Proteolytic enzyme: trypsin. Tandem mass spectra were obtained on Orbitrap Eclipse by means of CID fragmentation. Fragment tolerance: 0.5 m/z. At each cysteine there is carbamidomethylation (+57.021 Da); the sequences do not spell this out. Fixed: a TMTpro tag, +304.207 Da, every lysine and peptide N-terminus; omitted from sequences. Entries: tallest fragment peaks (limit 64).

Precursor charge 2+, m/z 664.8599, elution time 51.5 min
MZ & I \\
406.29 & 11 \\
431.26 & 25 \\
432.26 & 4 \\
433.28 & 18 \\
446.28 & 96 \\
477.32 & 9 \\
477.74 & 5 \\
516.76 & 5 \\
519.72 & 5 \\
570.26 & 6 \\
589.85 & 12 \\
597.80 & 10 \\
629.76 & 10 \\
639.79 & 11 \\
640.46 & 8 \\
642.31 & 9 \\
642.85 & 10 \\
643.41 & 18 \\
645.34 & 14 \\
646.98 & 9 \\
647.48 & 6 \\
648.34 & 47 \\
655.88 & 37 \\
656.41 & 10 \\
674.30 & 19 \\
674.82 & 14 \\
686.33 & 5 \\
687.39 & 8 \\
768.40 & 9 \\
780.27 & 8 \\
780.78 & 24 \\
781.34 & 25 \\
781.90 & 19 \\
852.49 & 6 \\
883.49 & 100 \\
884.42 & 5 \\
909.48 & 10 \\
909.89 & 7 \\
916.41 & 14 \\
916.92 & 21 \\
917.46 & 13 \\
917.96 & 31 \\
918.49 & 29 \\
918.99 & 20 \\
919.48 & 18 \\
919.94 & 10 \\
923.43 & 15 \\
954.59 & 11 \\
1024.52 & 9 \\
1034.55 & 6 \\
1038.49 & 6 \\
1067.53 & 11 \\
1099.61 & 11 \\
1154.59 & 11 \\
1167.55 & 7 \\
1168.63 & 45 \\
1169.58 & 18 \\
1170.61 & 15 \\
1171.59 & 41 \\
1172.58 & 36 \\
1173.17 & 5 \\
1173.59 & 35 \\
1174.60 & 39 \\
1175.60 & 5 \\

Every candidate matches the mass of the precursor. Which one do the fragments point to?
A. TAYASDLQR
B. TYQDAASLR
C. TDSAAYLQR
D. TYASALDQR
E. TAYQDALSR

TAYQDALSR, listed as E. Per candidate, the matched b and y ions number 6 for A, 6 for B, 3 for C, 4 for D and 11 for E.

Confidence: 99%
Peak assignments: 446.28 y4, 852.49 y7 +YQD, 923.43 y8 +A, 406.29 b1 +T, 477.32 b2 +A, 640.46 b3 +Y, 768.40 b4 +Q, 883.49 b5 +D, 954.59 b6 +A, 1067.53 b7 +L, 1154.59 b8 +S, 655.88 parent-18^2, 884.42 b5 isotope